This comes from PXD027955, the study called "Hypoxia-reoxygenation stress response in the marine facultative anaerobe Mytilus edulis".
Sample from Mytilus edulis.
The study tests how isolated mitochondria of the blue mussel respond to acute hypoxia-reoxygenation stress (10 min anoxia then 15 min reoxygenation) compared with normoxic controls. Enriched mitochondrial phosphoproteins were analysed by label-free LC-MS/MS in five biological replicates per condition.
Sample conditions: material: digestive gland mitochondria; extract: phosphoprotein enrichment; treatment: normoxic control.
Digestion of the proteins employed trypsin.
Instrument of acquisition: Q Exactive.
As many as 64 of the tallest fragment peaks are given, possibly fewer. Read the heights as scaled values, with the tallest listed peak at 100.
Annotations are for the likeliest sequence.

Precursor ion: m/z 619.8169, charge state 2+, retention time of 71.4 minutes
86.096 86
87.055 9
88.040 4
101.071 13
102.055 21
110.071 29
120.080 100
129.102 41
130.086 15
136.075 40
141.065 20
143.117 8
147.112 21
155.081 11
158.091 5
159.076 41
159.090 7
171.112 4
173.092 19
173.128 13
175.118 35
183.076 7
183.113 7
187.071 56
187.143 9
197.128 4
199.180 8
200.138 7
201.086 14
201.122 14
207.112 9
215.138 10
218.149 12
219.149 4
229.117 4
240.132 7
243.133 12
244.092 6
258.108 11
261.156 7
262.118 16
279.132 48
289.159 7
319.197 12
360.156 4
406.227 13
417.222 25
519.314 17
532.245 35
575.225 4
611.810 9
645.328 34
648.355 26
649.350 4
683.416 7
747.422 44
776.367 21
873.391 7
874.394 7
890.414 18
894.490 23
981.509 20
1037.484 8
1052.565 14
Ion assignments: y1+ +K (147.11) | y2+ +A (218.15) | y3+ +T (319.20) | y4+ +S (406.23) | y5+ +L (519.31) | y6+ +E (648.36) | y7+ +V (747.42) | y8+ +F (894.49) | y10+ +AS (1052.57) | b2+ +GE (187.07) | b3+ +A (258.11) | y1-H2O+ (129.10) | y1-NH3+ (130.09) | y2-H2O+ (200.14) | y2-NH3+ (201.12) | a2+ (159.08) | internal TA-H2O (155.08) | internal TA (173.09) | internal EA-H2O (183.08) | internal EA (201.09) | internal EL-CO (215.14) | internal VE (229.12) | internal EL (243.13) | imm L/I (86.10) | imm E (102.06) | imm F (120.08)
Sequence: GEASFVELSTAK [0.99]
Molecular formula: C54H87N13O20
Calculated mass: 1237.6190 Da
Precursor error: +0.2 ppm
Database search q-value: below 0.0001
Protein match: NRCAM (MEDL_67310, A0A8S3VFB3)
Position in protein: 1858-1869
Protein's organism: Mytilus edulis
Precursor neutral mass: 1237.619 Da
Stretches of unproven order: G1-E2